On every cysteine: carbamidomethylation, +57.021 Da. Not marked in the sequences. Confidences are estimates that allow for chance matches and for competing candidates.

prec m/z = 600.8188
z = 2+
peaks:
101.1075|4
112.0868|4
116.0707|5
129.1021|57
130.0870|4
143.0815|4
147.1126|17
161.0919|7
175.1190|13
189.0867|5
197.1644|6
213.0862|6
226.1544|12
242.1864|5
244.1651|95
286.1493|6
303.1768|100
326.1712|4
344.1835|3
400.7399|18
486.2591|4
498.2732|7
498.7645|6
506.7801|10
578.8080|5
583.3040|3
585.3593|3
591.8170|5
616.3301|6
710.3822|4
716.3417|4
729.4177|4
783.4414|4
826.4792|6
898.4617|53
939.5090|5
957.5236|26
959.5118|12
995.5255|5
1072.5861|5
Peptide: STPDLLRDQR (high)
Modified residues: none
Chemical formula: C49H85N17O18
Calculated mass: 1199.6258 Da
Protein's organism: Mus musculus
Observed mass: 1199.623 Da
Order not shown by the fragments: S1-T2, P3-D4, L5-R7
Marked peaks:
m/z 175.1190: y1
m/z 303.1768: y2
m/z 400.7399: y6(2+)
m/z 506.7801: y8(2+)
m/z 189.0867: b2
m/z 783.4414: b7
m/z 898.4617: b8
m/z 286.1493: y2-NH3
m/z 995.5255: y8-NH3
m/z 161.0919: a2
m/z 591.8170: prec-H2O(2+)
m/z 213.0862: int PD
m/z 326.1712: int PDL
m/z 710.3822: int PDLLRD
m/z 112.0868: imm. R-NH3

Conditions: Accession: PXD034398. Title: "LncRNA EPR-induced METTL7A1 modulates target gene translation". The analysed material came from Mus musculus. The peptides come from proteins digested with trypsin. MS/MS acquired on Q Exactive.